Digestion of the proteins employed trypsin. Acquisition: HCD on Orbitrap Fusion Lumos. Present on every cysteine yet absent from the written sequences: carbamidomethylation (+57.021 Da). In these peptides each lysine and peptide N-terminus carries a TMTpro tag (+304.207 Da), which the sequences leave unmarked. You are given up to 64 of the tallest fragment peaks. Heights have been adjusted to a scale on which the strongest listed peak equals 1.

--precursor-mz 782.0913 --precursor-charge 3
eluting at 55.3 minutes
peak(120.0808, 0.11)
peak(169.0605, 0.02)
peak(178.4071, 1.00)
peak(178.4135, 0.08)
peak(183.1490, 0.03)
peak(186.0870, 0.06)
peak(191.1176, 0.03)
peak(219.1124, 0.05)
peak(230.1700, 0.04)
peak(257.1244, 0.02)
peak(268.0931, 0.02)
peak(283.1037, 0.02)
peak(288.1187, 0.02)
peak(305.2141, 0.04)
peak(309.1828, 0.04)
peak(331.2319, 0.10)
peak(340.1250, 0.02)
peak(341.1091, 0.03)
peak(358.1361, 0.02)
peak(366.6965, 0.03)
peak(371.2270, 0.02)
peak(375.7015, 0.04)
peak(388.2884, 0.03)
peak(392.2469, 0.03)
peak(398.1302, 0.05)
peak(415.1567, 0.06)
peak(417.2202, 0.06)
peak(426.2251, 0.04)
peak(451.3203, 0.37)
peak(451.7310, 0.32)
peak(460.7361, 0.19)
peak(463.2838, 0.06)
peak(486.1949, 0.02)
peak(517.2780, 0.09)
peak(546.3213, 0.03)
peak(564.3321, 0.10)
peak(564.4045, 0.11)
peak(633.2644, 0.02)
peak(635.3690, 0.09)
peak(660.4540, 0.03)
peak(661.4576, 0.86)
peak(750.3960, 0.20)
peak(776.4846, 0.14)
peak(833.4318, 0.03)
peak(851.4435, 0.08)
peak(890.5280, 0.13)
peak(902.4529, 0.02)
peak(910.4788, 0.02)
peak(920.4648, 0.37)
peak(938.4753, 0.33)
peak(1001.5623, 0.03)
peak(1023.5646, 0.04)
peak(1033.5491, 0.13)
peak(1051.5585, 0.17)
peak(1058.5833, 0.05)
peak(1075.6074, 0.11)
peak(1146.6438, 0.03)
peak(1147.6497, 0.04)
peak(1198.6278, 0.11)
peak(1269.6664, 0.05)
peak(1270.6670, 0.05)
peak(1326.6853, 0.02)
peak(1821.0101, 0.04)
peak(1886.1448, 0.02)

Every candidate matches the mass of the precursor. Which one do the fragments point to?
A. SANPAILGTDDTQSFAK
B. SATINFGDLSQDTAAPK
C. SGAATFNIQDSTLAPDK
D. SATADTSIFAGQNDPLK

(D)

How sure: 0.99
Explained peaks:
120.08,F immonium
186.09,int. GQ
191.12,int. FA-28
219.11,int. FA
257.12,int. AGQ
288.12,int. TAD
305.21,tag ion
331.23,y3^2
358.14,int. QND
392.25,b1
415.16,int. GQND
451.32,y1
463.28,b2
546.32,b3-18
564.33,b3
564.40,y2
635.37,b4
661.46,y3
750.40,b5
776.48,y4
833.43,b6-18
851.44,b6
890.53,y5
910.48,a7
920.46,b7-18
938.48,b7
1001.56,y6-17
1023.56,a8
1033.55,b8-18
1051.56,b8
1058.58,y7-17
1075.61,y7
1146.64,y8
1147.65,y8+i
1198.63,b9
1269.67,b10
1270.67,b10+i
1326.69,b11